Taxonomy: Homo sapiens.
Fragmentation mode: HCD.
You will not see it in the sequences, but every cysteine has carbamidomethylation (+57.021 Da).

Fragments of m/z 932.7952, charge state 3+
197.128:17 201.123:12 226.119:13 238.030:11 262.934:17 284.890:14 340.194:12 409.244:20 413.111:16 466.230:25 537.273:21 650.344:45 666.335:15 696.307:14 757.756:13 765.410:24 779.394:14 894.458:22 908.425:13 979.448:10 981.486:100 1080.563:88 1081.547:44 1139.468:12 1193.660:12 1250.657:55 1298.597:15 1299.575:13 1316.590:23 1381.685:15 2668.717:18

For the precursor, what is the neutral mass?
The value is 2795.364 Da, the product of (m/z − 1.00728) and 3.

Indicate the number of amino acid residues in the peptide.
The peptide has 26 residues.

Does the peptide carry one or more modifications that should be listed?
No, nothing to report.

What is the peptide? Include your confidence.
PDGPVALEESYSAVMGIVSEVEQYVK, probability 99%

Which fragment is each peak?
409.244 [y3]; 666.335 [y5]; 765.410 [y6]; 894.458 [y7]; 981.486 [y8]; 1080.563 [y9]; 1193.660 [y10]; 1250.657 [y11]; 1381.685 [y12]; 466.230 [b5]; 537.273 [b6]; 650.344 [b7]; 779.394 [b8]; 908.425 [b9]; 1316.590 [b13]; 1298.597 [b13-H2O]; 197.128 [int. PV]

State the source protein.
Cytoplasmic dynein 1 heavy chain 1 (DYNC1H1, Q14204), residues 1027 to 1052.